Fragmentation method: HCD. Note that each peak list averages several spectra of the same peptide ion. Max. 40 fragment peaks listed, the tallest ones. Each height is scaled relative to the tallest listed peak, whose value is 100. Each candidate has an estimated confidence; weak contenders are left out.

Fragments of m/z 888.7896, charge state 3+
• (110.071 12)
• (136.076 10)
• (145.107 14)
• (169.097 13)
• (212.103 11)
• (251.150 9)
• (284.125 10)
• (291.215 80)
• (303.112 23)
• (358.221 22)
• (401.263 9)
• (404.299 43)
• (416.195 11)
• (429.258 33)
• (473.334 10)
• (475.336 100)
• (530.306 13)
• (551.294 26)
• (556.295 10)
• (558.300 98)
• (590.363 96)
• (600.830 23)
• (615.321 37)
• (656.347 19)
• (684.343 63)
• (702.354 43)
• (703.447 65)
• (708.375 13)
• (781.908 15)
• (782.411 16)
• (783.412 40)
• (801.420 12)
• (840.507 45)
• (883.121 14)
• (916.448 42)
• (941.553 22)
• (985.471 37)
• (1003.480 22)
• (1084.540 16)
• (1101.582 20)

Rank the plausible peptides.
(itraq4)-VNAEGSVDSVFSQVC(cam)THLDALK(itraq4) 0.99

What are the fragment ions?
475.336,y3
558.300,b4
590.363,y4
291.215,y1
703.447,y5
684.343,b6-H2O
840.507,y6
404.299,y2
702.354,b6
916.448,b8
783.412,b7-H2O
615.321,b5
985.471,b9-H2O
429.258,b3
551.294,y8 2+
600.830,y9 2+
1003.480,b9
941.553,y7
358.221,b2
1101.582,y8
656.347,y10-NH3 2+
782.411,y12 2+ isotope
1084.540,b10-H2O
781.908,y12 2+
145.107,intact tag
883.121,prec-NH3 3+
708.375,y11 2+
530.306,a4
110.071,Imm-H
801.420,b7
401.263,a3
251.150,internal HL

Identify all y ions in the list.
y1, y2, y3, y4, y5, y6, y7, y8, y9, y11 and y12.

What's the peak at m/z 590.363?
The signal at m/z 590.363 corresponds to y4, namely the last 4 residues (DALK), charge 1+.